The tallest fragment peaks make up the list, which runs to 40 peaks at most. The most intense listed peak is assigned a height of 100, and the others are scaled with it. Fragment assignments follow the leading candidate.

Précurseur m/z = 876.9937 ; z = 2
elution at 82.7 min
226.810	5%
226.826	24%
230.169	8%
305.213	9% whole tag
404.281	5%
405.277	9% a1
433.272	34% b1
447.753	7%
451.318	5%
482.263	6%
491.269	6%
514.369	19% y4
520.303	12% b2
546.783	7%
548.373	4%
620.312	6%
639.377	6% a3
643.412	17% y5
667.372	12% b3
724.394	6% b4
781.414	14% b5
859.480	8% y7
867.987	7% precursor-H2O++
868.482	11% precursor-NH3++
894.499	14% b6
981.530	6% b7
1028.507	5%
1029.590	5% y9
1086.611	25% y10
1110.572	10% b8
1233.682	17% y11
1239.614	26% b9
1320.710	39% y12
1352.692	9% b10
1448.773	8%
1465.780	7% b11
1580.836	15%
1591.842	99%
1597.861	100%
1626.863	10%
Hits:
  [TMTpro]-QSFGGLSEEILLR [99%]
Mods: a TMTpro tag on the N-terminus
Chemical formula: C72[13C]7H130N18[15N]2O24
Error: -0.8 ppm
Explained intensity: 50%
Cleavages seen: 11 of 12
Precursor neutral mass: 1751.973 Da

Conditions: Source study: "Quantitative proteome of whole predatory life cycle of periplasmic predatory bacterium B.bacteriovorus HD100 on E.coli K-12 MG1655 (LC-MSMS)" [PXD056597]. The biological source of the sample is Bdellovibrio bacteriovorus HD100. Sample details: strain: HD100 and K-12 MG1655; material: cell pellet; genotype: wild type; medium: Ca/HEPES buffer. Proteolysis was carried out with trypsin. Data acquired on Orbitrap Fusion Lumos.